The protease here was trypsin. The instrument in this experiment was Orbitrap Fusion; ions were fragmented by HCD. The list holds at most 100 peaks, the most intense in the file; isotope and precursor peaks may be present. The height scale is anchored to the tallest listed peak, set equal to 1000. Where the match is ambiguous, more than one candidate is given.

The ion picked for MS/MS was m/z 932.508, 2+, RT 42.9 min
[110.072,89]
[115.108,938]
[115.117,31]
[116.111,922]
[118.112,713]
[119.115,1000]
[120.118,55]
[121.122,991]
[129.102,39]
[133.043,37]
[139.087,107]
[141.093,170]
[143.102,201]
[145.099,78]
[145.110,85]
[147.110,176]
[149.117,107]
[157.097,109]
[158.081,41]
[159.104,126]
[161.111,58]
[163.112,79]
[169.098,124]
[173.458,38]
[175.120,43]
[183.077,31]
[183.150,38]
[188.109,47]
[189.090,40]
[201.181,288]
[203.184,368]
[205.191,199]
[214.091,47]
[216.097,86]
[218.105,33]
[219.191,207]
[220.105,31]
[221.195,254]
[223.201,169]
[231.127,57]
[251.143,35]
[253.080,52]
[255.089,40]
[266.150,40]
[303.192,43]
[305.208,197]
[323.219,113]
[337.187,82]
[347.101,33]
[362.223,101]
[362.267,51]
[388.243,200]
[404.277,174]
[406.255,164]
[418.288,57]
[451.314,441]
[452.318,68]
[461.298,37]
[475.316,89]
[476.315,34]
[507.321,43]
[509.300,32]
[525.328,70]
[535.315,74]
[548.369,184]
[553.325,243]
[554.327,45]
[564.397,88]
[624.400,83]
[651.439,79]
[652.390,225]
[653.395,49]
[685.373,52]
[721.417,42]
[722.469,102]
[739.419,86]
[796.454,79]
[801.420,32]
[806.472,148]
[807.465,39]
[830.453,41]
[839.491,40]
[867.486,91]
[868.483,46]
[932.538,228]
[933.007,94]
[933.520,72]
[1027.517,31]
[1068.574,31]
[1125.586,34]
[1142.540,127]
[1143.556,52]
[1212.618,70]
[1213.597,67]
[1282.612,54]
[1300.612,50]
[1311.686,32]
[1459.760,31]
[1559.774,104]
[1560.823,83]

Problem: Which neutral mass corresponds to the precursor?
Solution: The neutral mass is 1863.001 Da, from (m/z − 1.00728) × 2.

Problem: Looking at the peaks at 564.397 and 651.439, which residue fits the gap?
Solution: The match is serine (S): gap 87.042, residue mass 87.032.

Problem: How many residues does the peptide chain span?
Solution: Residue count: 12.

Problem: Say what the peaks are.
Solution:
451.314 y1 +K[iTRAQ8plex]
564.397 y2 +I
651.439 y3 +S
722.469 y4 +A
1068.574 y7 +AC[Carbamidomethyl]D
1125.586 y8 +G
1212.618 y9 +S
1311.686 y10 +V
406.255 b1 +[iTRAQ8plex]-T
553.325 b2 +F
652.390 b3 +V
739.419 b4 +S
796.454 b5 +G
867.486 b6 +A
1027.517 b7 +C[Carbamidomethyl]
1142.540 b8 +D
1213.597 b9 +A
1300.612 b10 +S
535.315 b2-H2O
721.417 b4-H2O
1282.612 b10-H2O
525.328 a2
624.400 a3
839.491 a6
216.097 int SGA
347.101 int AC[Carbamidomethyl]D
133.043 immonium C(cam)
115.108 tag reporter
115.117 tag reporter
116.111 tag reporter
118.112 tag reporter
119.115 tag reporter
120.118 tag reporter
121.122 tag reporter
452.318 y1 isotope
554.327 b2 isotope
653.395 b3 isotope
868.483 b6 isotope

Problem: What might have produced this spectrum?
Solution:
1. [iTRAQ8plex]-TFVSGAC[Carbamidomethyl]DASIK[iTRAQ8plex]	99%

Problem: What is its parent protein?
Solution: Guanine nucleotide-binding protein G(I)/G(S)/G(T) subunit beta-2 (A0A480ZG01), residues 240 to 251 (other genes whose proteins hold it: 4).

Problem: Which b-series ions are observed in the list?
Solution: b1, b2, b3, b4, b5, b6, b7, b8, b9 and b10.

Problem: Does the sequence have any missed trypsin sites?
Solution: Missed sites: 0.

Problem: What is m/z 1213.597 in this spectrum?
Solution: The peak at m/z 1213.597 belongs to b9, i.e. the first 9 residues (TFVSGACDA), charge 1+.